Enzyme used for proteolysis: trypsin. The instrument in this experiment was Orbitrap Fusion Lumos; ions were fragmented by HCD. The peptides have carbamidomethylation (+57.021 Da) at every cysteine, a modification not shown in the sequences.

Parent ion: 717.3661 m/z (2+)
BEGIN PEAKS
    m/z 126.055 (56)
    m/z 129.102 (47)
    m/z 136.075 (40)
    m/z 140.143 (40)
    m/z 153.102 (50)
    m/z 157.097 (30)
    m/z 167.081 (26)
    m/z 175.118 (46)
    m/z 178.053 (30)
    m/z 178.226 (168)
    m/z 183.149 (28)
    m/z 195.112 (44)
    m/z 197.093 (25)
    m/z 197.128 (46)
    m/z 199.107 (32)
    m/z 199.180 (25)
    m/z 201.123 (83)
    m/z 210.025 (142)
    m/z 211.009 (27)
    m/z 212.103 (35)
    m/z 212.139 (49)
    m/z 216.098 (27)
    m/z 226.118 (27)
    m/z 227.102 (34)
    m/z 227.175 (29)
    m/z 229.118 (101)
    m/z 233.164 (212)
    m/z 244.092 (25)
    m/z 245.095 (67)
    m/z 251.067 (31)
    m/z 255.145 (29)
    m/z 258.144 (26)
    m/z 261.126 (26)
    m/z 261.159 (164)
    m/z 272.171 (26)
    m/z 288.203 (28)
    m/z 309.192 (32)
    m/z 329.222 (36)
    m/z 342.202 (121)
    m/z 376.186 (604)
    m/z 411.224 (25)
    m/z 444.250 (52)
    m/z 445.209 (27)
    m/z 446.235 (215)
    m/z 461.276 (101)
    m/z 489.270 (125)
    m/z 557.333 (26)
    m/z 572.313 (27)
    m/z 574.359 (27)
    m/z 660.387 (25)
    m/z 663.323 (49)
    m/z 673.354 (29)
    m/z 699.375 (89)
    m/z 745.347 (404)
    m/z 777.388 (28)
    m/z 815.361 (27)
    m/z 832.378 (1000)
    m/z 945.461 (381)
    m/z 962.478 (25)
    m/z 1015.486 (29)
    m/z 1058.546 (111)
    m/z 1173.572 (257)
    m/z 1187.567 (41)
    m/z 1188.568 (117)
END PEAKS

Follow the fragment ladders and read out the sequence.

Precursor at m/z 717.3661 and 2+, hence neutral mass 1432.718 Da.

y series, C-terminal residue first, counted from water plus a proton (19.018):
y1 175.118: +156.100 = R
y2 272.171: +97.053 = P
y4 446.235: +174.064 = a mass that would fit S + S
y ion 745.347: +299.112 = unidentified residues
y ion 832.378: +87.031 = S
y ion 945.461: +113.083 = L/I
y ion 1058.546: +113.085 = L/I
y ion 1173.572: +115.026 = D
Step from the last y ion to MH+: 260.15 = possibly F + L/I (order not shown)

b ladder (N-terminus first), start = proton (1.007):
b2 261.159: +260.152 = possibly F + L/I (order not shown)
b3 376.186: +115.027 = D
b4 489.270: +113.084 = L/I

Putting the steps together: <gap 260.152>DLLS<gap 299.112><gap 174.064>PR. This is not a full sequence. Any L could be I.

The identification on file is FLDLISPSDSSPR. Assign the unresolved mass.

FL accounts for the 260.152 gap (calc. 260.152).
PSD accounts for the 299.112 gap (calc. 299.112).
SS accounts for the 174.064 gap (calc. 174.064).
Calculated mass 1432.720 Da; observed 1432.718 Da.

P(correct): 99%
Matched peaks:
y8	832.38
b3	376.19
y7	745.35
y9	945.46
y11	1173.57
y4	446.24
a2	233.16
b2	261.16
b4	489.27
int LDL	342.20
y10	1058.55
int LD	229.12
a4	461.28
int IS	201.12
y1	175.12
int LI	227.18
y2-NH3	255.15
y2	272.17
int LI-CO	199.18